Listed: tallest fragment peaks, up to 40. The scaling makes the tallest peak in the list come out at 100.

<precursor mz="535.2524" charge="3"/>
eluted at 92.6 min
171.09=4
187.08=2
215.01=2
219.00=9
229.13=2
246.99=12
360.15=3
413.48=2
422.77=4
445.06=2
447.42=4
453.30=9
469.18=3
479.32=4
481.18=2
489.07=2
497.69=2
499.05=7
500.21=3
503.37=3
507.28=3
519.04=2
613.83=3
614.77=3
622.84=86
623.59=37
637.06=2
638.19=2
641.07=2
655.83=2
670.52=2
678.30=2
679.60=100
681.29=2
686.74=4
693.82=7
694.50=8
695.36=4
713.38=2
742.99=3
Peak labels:
- 713.38: y5+
- 422.77: y6++
- 479.32: y7++
- 622.84: y9++
- 679.60: y10++
- 453.30: y10+++
- 246.99: b2+
- 360.15: b3+
- 219.00: a2+
Proposed sequence: DMIWTLMSC[Carbamidomethyl]KYR
Est. probability: 0.90
Not ruled out: nothing close
Molecular formula: C70H110N18O19S3; Mass error: -0.2 ppm; Matched intensity: 64%; Bond coverage: 5 of 11; Protein match: Lanosterol 14-alpha demethylase erg11 (erg11, Q09736); Residues: 257-268; Precursor neutral mass: 1602.735 Da; Order not shown by the fragments: D1-M2, W4-T5, S8-R12

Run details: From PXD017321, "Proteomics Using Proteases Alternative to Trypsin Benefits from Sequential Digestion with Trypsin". The material is from Schizosaccharomyces pombe OY26. The sample: strain: oy26; material: whole cell lysate; extract: in-gel digest with AspN. Enzyme used for proteolysis: Asp-N. Instrument = LTQ Orbitrap Elite; fragmentation = CID. The fragment scans are low resolution (about ±0.5 m/z).